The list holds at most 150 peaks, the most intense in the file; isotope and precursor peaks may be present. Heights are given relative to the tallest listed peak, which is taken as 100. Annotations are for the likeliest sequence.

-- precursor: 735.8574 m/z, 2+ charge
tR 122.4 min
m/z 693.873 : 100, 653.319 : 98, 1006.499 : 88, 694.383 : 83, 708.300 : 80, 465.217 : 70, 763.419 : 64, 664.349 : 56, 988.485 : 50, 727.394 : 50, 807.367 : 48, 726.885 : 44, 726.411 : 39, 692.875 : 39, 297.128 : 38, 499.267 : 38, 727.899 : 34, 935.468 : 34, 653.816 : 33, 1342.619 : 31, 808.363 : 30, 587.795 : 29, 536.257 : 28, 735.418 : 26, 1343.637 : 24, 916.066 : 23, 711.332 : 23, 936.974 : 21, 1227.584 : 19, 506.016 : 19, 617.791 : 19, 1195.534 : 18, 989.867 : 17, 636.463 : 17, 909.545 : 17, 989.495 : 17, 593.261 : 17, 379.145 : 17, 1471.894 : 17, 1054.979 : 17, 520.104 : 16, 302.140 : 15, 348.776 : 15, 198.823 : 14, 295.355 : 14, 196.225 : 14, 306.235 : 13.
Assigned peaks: 297.13: y2 +MF, 465.22: y4 +PA, 536.26: y5 +A, 664.35: y6 +K, 763.42: y7 +V, 1227.58: y10 +WYD, 1342.62: y11 +D, 708.30: b5, 807.37: b6 +V, 935.47: b7 +K, 1006.50: b8 +A, 587.80: b10++ +PA, 653.32: b11++ +M, 988.49: b8-H2O, 653.82: b11++ 13C, 989.50: b8-H2O 13C
Ranking:
1. KDWYDVKAPAMF: 0.99
Elemental formula: C70H99N15O18S; Precursor error: -0.7 ppm; Intensity explained: 48%; Bond coverage: 8 of 11; Protein match: Small ribosomal subunit protein eS1 (RPS3A, P61247); Residues: 28-39; Measured neutral mass: 1469.700 Da; Residues the ladder does not order: W3-D5, P9-A10

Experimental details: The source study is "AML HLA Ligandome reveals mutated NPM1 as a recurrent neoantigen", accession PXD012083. Organism(s): Homo sapiens. Recorded for this sample: material: peripheral blood mononuclear cells; clinical group: acute myeloid leukemia; extract: HLA-bound peptides (immunoprecipitation). Proteolytic digestion was not part of the sample preparation. Frag. method: CID.